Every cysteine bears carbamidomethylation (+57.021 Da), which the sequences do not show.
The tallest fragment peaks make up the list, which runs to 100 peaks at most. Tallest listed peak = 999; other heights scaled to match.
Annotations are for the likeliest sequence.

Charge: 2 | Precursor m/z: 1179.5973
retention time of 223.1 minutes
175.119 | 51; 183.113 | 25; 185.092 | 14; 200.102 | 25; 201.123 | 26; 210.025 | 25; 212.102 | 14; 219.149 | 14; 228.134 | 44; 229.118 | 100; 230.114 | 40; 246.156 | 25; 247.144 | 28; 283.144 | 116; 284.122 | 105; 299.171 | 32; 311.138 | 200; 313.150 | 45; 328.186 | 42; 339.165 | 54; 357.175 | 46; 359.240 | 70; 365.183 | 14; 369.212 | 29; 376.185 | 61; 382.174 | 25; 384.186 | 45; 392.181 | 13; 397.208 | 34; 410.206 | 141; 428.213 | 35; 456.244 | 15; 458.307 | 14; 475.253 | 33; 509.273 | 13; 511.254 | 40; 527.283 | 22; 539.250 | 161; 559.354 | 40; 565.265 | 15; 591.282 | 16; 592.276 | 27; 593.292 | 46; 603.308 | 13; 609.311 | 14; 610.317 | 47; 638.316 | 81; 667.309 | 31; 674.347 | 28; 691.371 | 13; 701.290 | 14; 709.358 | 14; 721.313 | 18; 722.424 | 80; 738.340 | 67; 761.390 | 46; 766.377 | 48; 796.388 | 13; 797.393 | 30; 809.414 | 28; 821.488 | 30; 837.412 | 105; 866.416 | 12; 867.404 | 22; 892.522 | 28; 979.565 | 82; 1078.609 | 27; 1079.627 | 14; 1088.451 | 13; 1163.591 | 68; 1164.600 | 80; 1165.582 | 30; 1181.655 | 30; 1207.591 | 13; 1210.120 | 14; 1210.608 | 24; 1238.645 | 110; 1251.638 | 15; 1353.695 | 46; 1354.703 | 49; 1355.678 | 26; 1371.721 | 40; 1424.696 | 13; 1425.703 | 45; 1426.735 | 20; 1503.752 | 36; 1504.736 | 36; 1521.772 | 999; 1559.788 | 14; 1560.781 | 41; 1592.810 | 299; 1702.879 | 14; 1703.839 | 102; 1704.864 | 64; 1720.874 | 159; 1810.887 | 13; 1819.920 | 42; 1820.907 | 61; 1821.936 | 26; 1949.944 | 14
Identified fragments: 175.119: y1, 183.113: int TV-H2O, 200.102: int QA, 201.123: int TV, 219.149: int FV-CO, 228.134: int VQ, 229.118: int VE, 246.156: y2, 247.144: int FV, 283.144: a2, 284.122: int PAD, 299.171: int VQA, 311.138: b2, 328.186: int VEV, 339.165: int EVQ-H2O, 357.175: int EVQ, 359.240: y3, 376.185: int FVE, 410.206: b3, 428.213: int EVQA, 456.244: int VEVQ, 458.307: y4, 475.253: int FVEV, 511.254: a4, 539.250: b4, 559.354: y5, 638.316: b5, 722.424: y6, 761.390: y14++, 766.377: b6, 809.414: a7, 821.488: y7, 837.412: b7, 892.522: y8, 979.565: y9, 1238.645: y11, 1353.695: y12, 1354.703: y12 iso1, 1503.752: y14-H2O, 1504.736: y14-NH3, 1521.772: y14, 1592.810: y15, 1702.879: y16-H2O, 1703.839: y16-NH3, 1720.874: y16, 1819.920: y17
Rank 1: YFVEVQAPADCVSAVYTVLAR 99%
Mods: only the fixed ones
Bonds covered: 17 of 20
Protein match: 116 kDa U5 small nuclear ribonucleoprotein component (EFTUD2, Q15029)
Protein positions: 832-852
Taxon: Homo sapiens
Neutral mass: 2357.180 Da

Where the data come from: Species of origin: Homo sapiens. Sample details: strain: LoVo. Spectra were acquired by HCD fragmentation.